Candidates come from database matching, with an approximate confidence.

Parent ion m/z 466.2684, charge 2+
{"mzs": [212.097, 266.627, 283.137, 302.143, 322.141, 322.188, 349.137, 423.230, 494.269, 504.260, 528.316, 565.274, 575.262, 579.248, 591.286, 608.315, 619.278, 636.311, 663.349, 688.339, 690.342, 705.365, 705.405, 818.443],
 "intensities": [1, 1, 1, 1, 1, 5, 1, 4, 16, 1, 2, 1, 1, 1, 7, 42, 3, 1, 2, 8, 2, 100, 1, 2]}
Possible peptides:
* LLPNATFR	very high, 99%
Mass error: -6.9 ppm; Bonds covered: 6 of 7; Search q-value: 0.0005; From protein: Translation initiation factor IF-1 (infA, Q9A5V4); Protein positions: 16-23; Protein's organism: Caulobacter vibrioides; Order taken from the database: F7-R8
Matched peaks: PNA internal (283.137); y2 (322.188); y3 (423.230); y4 (494.269); y5-17 (591.286); y5 (608.315); y6-17 (688.339); y6 (705.365); y7 (818.443)

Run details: Taxonomy: Caulobacter vibrioides NA1000. Caulobacter vibrioides strains with mutated or truncated PcoB (outer membrane copper transporter) and PcoA were compared by proteomics of periplasmic/outer membrane fractions. The study asks how the PcoB N-terminal domain affects PcoA and PcoB abundance and stability. Peptides were generated by digestion with trypsin. The peptides were measured on timsTOF Pro.